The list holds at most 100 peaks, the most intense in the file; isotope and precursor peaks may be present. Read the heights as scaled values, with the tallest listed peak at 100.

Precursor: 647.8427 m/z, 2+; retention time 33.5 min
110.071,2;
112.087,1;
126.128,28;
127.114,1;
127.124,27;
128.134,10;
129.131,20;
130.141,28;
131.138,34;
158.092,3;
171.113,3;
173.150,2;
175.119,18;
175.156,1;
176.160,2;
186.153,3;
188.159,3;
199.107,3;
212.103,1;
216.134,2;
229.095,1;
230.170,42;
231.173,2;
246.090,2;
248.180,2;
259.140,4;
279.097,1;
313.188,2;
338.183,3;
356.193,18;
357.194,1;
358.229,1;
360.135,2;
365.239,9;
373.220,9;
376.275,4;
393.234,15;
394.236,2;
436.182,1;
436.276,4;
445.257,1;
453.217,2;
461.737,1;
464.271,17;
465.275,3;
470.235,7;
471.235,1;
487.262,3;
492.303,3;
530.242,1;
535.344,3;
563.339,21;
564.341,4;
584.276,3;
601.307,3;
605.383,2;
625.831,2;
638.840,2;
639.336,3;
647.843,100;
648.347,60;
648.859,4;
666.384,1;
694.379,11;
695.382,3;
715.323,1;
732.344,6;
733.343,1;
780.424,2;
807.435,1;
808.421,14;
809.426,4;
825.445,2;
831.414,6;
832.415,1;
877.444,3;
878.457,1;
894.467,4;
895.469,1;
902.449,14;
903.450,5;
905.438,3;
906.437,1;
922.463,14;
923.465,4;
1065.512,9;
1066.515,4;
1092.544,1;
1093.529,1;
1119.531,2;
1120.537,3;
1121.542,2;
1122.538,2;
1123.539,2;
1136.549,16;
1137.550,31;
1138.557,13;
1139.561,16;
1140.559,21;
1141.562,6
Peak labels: 175.119 y1, 373.220 y3, 487.262 y4, 601.307 y5, 732.344 y6, 831.414 y7, 902.449 y8, 393.234 b1, 464.271 b2, 563.339 b3, 694.379 b4, 808.421 b5, 922.463 b6, 158.092 y1-NH3, 259.140 y2-NH3, 356.193 y3-NH3, 470.235 y4-NH3, 584.276 y5-NH3, 715.323 y6-NH3, 905.438 b6-NH3, 365.239 a1, 436.276 a2, 535.344 a3, 666.384 a4, 780.424 a5, 894.467 a6, 638.840 prec-H2O^2, 647.843 prec^2, 171.113 internal AV, 199.107 internal PT, 212.103 internal NP, 229.095 internal NN, 246.090 internal MN, 360.135 internal MNN, 112.087 immonium R-NH3, 230.170 intact tag, 126.128 tag reporter, 127.124 tag reporter, 128.134 tag reporter, 129.131 tag reporter, 130.141 tag reporter, 131.138 tag reporter, 231.173 intact tag M+1, 357.194 y3-NH3 M+1, 394.236 b1 M+1, 465.275 b2 M+1, 471.235 y4-NH3 M+1, 564.341 b3 M+1, 639.336 prec-H2O^2 M+1, 648.347 prec^2 M+1, 695.382 b4 M+1, 733.343 y6 M+1, 809.426 b5 M+1, 832.415 y7 M+1, 895.469 a6 M+1, 903.450 y8 M+1, 906.437 b6-NH3 M+1, 923.465 b6 M+1
Top hit: (tmt)-YAVMNNPTR
Estimated probability: 0.99
Modified residues: a TMT 6/10/11-plex tag on the N-terminus
Elemental formula: C53[13C]4H92N15[15N]O16S
Monoisotopic mass: 1293.6702 Da
Cleavages seen: 7 of 8
Protein match: Interleukin enhancer-binding factor 2 (ILF2, Q12905)
Species: Homo sapiens
Precursor neutral mass: 1293.671 Da
Specificity: one end was not made by the enzyme
Residues whose order the peaks leave open: P7-T8

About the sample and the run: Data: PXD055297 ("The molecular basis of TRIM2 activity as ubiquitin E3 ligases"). Organisms in this study: Homo sapiens and Mus musculus. Sample details: method: TMT isobaric labelling, high pH reversed-phase fractionation, nanoLC-MS/MS DDA; fraction: fraction 11. Protein cleavage by trypsin. How were the ions fragmented? By HCD.